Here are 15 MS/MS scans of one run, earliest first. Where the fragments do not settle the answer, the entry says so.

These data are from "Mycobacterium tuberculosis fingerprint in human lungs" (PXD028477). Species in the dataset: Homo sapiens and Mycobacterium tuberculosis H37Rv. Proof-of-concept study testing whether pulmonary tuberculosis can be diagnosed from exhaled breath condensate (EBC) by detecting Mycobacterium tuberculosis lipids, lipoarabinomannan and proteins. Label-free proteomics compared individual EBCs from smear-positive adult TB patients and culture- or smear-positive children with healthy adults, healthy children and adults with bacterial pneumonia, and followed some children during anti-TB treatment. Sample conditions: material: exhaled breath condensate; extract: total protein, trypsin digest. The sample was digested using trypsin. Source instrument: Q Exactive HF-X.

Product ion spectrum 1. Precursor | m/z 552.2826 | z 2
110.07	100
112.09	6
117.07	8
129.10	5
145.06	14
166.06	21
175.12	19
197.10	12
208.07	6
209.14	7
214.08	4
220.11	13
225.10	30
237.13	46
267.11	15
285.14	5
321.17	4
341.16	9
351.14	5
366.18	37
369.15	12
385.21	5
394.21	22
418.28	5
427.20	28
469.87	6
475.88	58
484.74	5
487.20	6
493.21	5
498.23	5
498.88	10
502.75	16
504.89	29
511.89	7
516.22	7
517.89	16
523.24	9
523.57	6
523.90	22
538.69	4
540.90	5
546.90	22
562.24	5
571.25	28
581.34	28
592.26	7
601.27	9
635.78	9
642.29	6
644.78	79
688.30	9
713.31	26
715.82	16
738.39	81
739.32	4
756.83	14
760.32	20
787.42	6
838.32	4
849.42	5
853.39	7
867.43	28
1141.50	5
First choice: VHEPHETVR (very high, 98%)
Order not fixed by the main ion series: H5-V8
Explained peaks: immonium H at 110.07 | y6 at 738.39 | b2 at 237.13 | b3 at 366.18 | y7 at 867.43 | y1 at 175.12 | y8++ at 502.75 | a2 at 209.14 | immonium R-NH3 at 112.09 | y7-H2O at 849.42 | internal EPHE at 493.21 | y5++ at 321.17

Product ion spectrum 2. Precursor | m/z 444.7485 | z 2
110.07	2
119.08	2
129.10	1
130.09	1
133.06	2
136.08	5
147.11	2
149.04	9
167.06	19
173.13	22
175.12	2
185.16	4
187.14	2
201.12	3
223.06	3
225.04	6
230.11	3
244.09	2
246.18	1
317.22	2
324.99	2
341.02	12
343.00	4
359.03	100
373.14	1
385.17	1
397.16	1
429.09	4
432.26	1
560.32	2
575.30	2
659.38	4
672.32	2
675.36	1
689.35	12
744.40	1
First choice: TQVQGLSR (moderate, 80%) or TQVADAKR (very low, 10%)
Explained peaks (first sequence): y6 at 659.38 | b2 at 230.11 | y1 at 175.12 | y5 at 560.32 | y4 at 432.26

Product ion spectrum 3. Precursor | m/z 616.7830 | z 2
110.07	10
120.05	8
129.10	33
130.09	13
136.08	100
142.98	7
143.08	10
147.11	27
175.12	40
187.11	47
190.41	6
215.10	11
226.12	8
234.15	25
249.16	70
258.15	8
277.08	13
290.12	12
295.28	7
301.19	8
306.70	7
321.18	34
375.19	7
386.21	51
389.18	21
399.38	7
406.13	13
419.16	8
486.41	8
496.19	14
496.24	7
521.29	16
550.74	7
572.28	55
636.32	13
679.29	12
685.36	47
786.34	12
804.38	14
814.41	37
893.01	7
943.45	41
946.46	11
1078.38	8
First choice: AAM[Oxidation]EELGEPNR (very high, 99%)
Order not fixed by the main ion series: G7-E8, P9-N10
Explained peaks: y5 at 572.28 | y3 at 386.21 | y6 at 685.36 | y8 at 943.45 | y1 at 175.12 | y7 at 814.41 | internal M[Oxidation]EE at 406.13 | b3 at 290.12 | b2 at 143.08 | b4 at 419.16 | b3-CH4SO at 226.12

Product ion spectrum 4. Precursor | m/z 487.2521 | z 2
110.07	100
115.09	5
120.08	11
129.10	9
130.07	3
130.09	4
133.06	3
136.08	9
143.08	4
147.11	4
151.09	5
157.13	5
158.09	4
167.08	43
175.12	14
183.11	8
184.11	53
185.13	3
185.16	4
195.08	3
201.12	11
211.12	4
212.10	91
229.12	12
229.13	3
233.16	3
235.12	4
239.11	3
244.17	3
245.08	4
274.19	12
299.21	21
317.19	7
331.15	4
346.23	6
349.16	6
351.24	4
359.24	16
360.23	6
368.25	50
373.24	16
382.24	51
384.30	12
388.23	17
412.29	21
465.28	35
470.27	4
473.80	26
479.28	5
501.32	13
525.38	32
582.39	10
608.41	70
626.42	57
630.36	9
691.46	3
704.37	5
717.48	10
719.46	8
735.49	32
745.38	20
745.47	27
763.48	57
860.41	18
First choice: LDDELAAAR (high, 90%)
Order not fixed by the main ion series: none
Explained peaks: y7 at 745.38 | y8 at 860.41 | y4 at 388.23 | y1 at 175.12 | y5 at 501.32 | b2 at 229.12 | a2 at 201.12 | y6 at 630.36 | y3 at 317.19 | y1-NH3 at 158.09 | y2-NH3 at 229.13

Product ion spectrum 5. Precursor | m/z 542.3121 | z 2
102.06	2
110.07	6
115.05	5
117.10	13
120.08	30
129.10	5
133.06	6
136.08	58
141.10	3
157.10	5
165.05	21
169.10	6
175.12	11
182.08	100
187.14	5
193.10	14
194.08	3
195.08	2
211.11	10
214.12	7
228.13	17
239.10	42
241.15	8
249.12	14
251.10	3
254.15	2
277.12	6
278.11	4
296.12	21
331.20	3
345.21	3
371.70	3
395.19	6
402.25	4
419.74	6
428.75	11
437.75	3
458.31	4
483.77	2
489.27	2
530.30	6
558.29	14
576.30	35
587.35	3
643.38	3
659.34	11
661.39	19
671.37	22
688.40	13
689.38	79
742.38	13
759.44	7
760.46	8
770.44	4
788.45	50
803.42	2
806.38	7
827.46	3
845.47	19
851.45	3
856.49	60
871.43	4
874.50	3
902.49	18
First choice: VQPATEVIAR (very high, 99%)
Order not fixed by the main ion series: V1-Q2, V7-A9
Explained peaks: y8 at 856.49 | y6-NH3 at 671.37 | b2 at 228.13 | y6 at 688.40 | y8++ at 428.75 | y1 at 175.12 | b2-NH3 at 211.11 | y7 at 759.44 | y8-H2O++ at 419.74 | y4 at 458.31 | y5 at 587.35 | y9-H2O++ at 483.77 | immonium E at 102.06
Likely interfering peptide: FEM[Oxidation]EQNLR (2+), giving b2 at 277.12 | y3 at 402.25 | y4 at 530.30 | y5 at 659.34 | y6 at 806.38

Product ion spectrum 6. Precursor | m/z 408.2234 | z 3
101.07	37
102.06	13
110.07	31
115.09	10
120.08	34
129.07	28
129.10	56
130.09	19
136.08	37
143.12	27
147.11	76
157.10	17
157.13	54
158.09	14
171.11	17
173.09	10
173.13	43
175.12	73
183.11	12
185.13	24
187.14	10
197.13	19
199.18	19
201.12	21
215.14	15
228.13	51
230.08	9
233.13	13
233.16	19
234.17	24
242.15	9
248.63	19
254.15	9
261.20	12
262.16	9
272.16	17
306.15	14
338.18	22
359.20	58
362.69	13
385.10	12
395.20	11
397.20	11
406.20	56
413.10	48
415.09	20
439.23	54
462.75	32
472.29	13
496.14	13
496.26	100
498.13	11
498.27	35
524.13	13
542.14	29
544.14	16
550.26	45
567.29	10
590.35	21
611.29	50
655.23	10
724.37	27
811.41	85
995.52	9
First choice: AGVALSIDHPSR (very high, 99%)
Order not fixed by the main ion series: A1-G2, P10-S11
Explained peaks: y4 at 496.26 | y7 at 811.41 | y1 at 175.12 | y3 at 359.20 | internal GV-CO at 129.10 | y7++ at 406.20 | internal AL-CO at 157.13 | b3 at 228.13 | y5 at 611.29 | internal LS-CO at 173.13 | a2 at 101.07 | y9++ at 498.27 | y8++ at 462.75 | immonium H at 110.07 | b2 at 129.07 | internal VA-CO at 143.12 | y6 at 724.37 | internal AL at 185.13 | internal LS at 201.12 | y4++ at 248.63 | internal VA at 171.11 | internal GV at 157.10 | internal ALS at 272.16 | y5++ at 306.15 | y1-NH3 at 158.09 | y6++ at 362.69 | internal LS-H2O at 183.11 | y7-H2O++ at 397.20 | y9 at 995.52 | internal ALS-H2O at 254.15

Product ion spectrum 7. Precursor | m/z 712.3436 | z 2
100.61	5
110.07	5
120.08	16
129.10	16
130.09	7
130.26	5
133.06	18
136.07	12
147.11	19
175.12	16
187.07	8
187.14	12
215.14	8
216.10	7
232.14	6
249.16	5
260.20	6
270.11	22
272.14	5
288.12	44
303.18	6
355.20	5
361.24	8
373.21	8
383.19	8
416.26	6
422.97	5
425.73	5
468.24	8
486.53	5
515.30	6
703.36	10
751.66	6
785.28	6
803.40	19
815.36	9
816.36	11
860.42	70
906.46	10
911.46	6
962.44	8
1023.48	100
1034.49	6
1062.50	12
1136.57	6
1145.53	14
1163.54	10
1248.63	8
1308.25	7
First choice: ADTIYGGSNEIQR (very high, 99%)
Order not fixed by the main ion series: A1-D2, G7-E10
Explained peaks: y9 at 1023.48 | y8 at 860.42 | b3 at 288.12 | b3-H2O at 270.11 | y7 at 803.40 | y1 at 175.12 | internal TI-CO at 187.14 | immonium Y at 136.07 | internal TI at 215.14 | b4-H2O at 383.19 | b2 at 187.07 | y10 at 1136.57 | y2 at 303.18 | y3 at 416.26

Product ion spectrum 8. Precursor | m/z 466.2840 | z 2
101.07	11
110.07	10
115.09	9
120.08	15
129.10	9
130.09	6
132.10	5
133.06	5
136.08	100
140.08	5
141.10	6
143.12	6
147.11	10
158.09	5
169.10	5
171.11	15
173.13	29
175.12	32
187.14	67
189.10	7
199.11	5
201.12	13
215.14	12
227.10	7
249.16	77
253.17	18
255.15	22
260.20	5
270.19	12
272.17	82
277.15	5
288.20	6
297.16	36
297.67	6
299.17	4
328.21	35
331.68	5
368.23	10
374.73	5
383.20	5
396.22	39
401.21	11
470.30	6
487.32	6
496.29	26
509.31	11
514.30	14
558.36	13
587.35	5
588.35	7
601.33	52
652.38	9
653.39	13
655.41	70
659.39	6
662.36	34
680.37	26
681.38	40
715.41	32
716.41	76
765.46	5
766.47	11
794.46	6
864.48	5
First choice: LYPAQVIK (very high, 98%)
Order not fixed by the main ion series: L1-Y2, Q5-V6
Explained peaks: immonium Y at 136.08 | a2 at 249.16 | y6 at 655.41 | internal PAQV at 396.22 | internal PAQ at 297.16 | y6++ at 328.21 | y5 at 558.36 | immonium Q at 101.07 | internal PAQVI at 509.31 | y1 at 147.11 | y1-H2O at 129.10 | y4 at 487.32 | y1-NH3 at 130.09 | y4-NH3 at 470.30 | y2 at 260.20 | b2 at 277.15 | internal AQV at 299.17

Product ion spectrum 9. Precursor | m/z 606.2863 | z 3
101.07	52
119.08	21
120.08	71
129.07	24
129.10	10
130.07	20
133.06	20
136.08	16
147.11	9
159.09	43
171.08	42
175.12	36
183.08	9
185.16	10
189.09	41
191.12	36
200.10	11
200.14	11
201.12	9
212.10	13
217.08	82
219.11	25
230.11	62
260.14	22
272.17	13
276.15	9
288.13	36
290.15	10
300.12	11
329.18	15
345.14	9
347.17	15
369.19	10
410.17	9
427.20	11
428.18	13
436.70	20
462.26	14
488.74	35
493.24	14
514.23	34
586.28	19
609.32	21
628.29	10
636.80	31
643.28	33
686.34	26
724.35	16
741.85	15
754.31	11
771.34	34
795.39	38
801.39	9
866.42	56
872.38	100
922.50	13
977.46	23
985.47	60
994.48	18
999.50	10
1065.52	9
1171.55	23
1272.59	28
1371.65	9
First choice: TDTQVTWLTQESHDR (very high, 99%)
Order not fixed by the main ion series: T1-D2, T3-Q4
Explained peaks: y7 at 872.38 | b2 at 217.08 | internal TQ at 230.11 | y8 at 985.47 | immonium Q at 101.07 | immonium W at 159.09 | a2 at 189.09 | internal TW at 288.13 | y1 at 175.12 | y6 at 771.34 | y4 at 514.23 | y5 at 643.28 | y10++ at 636.80 | y10 at 1272.59 | y11++ at 686.34 | y9 at 1171.55 | internal TW-CO at 260.14 | y7++ at 436.70 | y9++ at 586.28 | y12-NH3++ at 741.85 | internal TQV at 329.18 | y8++ at 493.24 | b4-H2O at 428.18 | internal TQ-H2O at 212.10 | b3-H2O at 300.12 | y3 at 427.20 | y6-NH3 at 754.31 | y2 at 290.15 | b6-H2O at 628.29 | internal VT at 201.12 | y11 at 1371.65 | internal DTQ at 345.14
Likely interfering peptide: FAQAADFSVEK (2+), giving y1 at 147.11 | b2 at 219.11 | y2 at 276.15 | b3 at 347.17 | y4 at 462.26 | y5 at 609.32 | y6 at 724.35 | y7 at 795.39 | y8 at 866.42 | y9 at 994.48 | y10 at 1065.52

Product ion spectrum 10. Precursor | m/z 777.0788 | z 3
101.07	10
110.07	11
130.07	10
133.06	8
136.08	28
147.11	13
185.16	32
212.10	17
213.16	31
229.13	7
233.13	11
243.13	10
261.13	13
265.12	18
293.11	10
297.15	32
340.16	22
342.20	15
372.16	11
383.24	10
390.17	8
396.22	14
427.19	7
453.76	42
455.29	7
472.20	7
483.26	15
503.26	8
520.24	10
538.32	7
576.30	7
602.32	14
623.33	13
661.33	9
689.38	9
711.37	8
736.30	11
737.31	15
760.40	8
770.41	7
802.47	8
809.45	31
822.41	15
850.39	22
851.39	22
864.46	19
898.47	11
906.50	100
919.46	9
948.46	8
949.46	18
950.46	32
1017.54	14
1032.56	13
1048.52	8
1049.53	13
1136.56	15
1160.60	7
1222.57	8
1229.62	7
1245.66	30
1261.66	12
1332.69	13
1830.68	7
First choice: VLELM[Oxidation]PAQVSPNQPPETVHVK (very high, 99%)
Order not fixed by the main ion series: V1-L2, P6-A7, P11-Q13, P15-V18, H19-V20
Explained peaks: y8 at 906.50 | y8++ at 453.76 | internal PAQ at 297.15 | a2 at 185.16 | b2 at 213.16 | y7 at 809.45 | y11 at 1245.66 | internal PNQ at 340.16 | y16++ at 864.46 | internal PN at 212.10 | internal PAQVS at 483.26 | b3 at 342.20 | b5 at 602.32 | y7-H2O++ at 396.22 | y9-NH3 at 1017.54 | y12 at 1332.69 | y1 at 147.11 | internal LM[Oxidation] at 261.13 | y11++ at 623.33 | internal LM[Oxidation]-CO at 233.13 | immonium H at 110.07 | b8 at 898.47 | internal ELM[Oxidation]-H2O at 372.16 | immonium Q at 101.07 | internal LE at 243.13 | y3 at 383.24 | internal PPETVH at 661.33 | internal ELM[Oxidation] at 390.17 | internal LELM[Oxidation] at 503.26 | b5-CH4SO at 538.32 | b4 at 455.29 | b7 at 770.41 | internal SPNQ at 427.19

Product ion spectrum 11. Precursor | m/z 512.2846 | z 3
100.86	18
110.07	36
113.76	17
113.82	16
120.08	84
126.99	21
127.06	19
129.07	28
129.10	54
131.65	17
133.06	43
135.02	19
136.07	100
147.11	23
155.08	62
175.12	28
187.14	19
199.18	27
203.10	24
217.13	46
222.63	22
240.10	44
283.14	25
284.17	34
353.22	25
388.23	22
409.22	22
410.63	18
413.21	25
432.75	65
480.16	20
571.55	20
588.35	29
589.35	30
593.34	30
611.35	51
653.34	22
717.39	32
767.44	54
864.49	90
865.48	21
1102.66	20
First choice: QQLGPFPGVVVEHK (high, 90%)
Order not fixed by the main ion series: Q1-F6, G8-V9
Explained peaks: y8 at 864.49 | immonium F at 120.08 | y8++ at 432.75 | internal GP at 155.08 | y1-H2O at 129.10 | y7 at 767.44 | y5 at 611.35 | b2-NH3 at 240.10 | immonium H at 110.07 | y2 at 284.17 | y5-H2O at 593.34 | y3 at 413.21 | internal PGVV at 353.22 | y1 at 147.11 | b4-H2O at 409.22 | b6-H2O at 653.34

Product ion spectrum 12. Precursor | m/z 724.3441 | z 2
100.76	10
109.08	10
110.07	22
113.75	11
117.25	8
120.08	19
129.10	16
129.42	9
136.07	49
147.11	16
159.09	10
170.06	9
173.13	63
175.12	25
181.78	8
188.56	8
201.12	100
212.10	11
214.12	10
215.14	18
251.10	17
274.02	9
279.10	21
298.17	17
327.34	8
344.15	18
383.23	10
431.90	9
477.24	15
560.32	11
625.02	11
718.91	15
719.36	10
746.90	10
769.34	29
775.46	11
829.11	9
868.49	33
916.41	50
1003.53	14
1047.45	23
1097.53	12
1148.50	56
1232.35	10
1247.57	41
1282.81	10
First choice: TVVTMFYENSTR (high, 90%)
Order not fixed by the main ion series: T1-V2, Y7-E8, N9-T11
Explained peaks: b2 at 201.12 | a2 at 173.13 | y9 at 1148.50 | y7 at 916.41 | immonium Y at 136.07 | y10 at 1247.57 | y6 at 769.34 | y1 at 175.12 | y8 at 1047.45 | immonium F at 120.08 | y4 at 477.24 | b4-H2O at 383.23

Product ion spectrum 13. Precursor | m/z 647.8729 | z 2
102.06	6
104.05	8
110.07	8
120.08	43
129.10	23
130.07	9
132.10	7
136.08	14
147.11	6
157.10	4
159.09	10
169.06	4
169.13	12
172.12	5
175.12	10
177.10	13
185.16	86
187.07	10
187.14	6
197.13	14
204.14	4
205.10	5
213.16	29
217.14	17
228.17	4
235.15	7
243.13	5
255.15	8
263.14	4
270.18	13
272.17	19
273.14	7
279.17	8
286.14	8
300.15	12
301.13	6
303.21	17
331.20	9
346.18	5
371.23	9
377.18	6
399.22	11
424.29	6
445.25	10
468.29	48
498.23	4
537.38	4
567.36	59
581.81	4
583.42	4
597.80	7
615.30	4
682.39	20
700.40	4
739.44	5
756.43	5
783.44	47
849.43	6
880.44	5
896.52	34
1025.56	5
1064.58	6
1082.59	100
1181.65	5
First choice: LVGELTDVPVPR (very high, 99%)
Order not fixed by the main ion series: P9-V10
Explained peaks: y10 at 1082.59 | a2 at 185.16 | y5 at 567.36 | y4 at 468.29 | y7 at 783.44 | y8 at 896.52 | b2 at 213.16 | internal VG-CO at 129.10 | y6 at 682.39 | y2 at 272.17 | internal VP at 197.13 | b3 at 270.18 | internal VP-CO at 169.13 | internal GEL at 300.15 | b4 at 399.22 | internal GE at 187.07 | y1 at 175.12 | a4 at 371.23 | y2-NH3 at 255.15 | internal VGE at 286.14 | immonium E at 102.06 | y10-H2O at 1064.58 | y9 at 1025.56 | y11 at 1181.65 | internal EL at 243.13 | internal VG at 157.10 | internal GE-H2O at 169.06

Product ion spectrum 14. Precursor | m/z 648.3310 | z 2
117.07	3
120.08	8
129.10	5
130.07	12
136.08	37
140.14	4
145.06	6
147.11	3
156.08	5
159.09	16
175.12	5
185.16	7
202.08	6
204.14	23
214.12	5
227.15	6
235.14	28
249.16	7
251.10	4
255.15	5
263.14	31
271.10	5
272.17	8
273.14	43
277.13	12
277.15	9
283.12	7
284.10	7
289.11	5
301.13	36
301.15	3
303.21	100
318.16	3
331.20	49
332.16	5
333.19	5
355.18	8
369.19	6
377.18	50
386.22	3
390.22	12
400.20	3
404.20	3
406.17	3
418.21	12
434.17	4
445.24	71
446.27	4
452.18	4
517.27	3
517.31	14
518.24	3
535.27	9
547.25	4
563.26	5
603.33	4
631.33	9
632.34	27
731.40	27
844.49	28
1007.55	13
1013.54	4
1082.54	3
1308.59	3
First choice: SGGSYLVDAITGR (very high, 99%)
Order not fixed by the main ion series: S1-G2, T11-G12
Explained peaks: immonium Y at 136.08 | y8 at 844.49 | y7 at 731.40 | y6 at 632.34 | y5 at 517.31 | y9 at 1007.55 | b3 at 202.08 | b2 at 145.06 | b4-H2O at 271.10 | y3 at 333.19 | y1 at 175.12 | b4 at 289.11 | b5-H2O at 434.17 | b5 at 452.18 | b6-H2O at 547.25 | y4 at 446.27 | a2 at 117.07

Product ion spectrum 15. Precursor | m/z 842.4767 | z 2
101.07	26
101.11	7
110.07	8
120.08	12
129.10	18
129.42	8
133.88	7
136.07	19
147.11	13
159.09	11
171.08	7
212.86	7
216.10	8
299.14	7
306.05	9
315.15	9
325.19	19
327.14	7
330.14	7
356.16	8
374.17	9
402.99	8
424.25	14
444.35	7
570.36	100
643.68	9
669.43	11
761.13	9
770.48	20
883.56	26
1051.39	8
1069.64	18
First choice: TSQGLQWITVPVQVK (very high, 99%)
Order not fixed by the main ion series: T1-G4, L5-Q6, P11-V14
Explained peaks: y5 at 570.36 | immonium Q at 101.07 | y8 at 883.56 | y7 at 770.48 | internal PVQ at 325.19 | y1-H2O at 129.10 | y9 at 1069.64 | internal VPVQ at 424.25 | y1 at 147.11 | immonium W at 159.09 | y6 at 669.43 | b4 at 374.17 | internal QW at 315.15 | internal SQ at 216.10 | b4-H2O at 356.16 | b3-H2O at 299.14 | b2-H2O at 171.08